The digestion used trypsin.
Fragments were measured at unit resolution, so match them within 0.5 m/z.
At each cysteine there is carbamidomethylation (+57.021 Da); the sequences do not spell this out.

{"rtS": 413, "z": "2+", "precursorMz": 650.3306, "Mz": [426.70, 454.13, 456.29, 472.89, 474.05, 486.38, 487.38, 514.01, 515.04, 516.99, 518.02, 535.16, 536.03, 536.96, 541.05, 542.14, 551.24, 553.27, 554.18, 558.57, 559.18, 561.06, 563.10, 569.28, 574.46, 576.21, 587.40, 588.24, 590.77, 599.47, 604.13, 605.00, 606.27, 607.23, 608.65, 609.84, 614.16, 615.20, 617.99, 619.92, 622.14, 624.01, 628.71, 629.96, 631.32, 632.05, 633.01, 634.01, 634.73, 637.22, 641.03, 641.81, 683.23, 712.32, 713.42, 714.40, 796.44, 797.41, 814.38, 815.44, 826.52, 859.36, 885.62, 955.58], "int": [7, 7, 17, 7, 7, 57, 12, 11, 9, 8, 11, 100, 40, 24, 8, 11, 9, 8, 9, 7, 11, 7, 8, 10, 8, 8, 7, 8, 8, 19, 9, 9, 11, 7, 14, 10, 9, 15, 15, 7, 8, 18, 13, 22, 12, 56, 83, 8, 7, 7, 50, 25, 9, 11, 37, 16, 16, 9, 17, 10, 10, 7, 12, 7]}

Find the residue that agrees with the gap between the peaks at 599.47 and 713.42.
Delta = 113.95; match: asparagine (N) (residue mass 114.04).

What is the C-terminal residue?
Lysine [K].

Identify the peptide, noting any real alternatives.
ESQEINLPNQK, probability 0.99

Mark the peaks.
b4-H2O 456.29 | y4 486.38 | y4 iso1 487.38 | b5-H2O 569.28 | b5 587.40 | y5 599.47 | prec-H2O²⁺ 641.03 | y6 713.42 | y6 iso1 714.40 | b7-H2O 796.44 | b7 814.38 | b7 iso1 815.44 | y7 826.52 | y8 955.58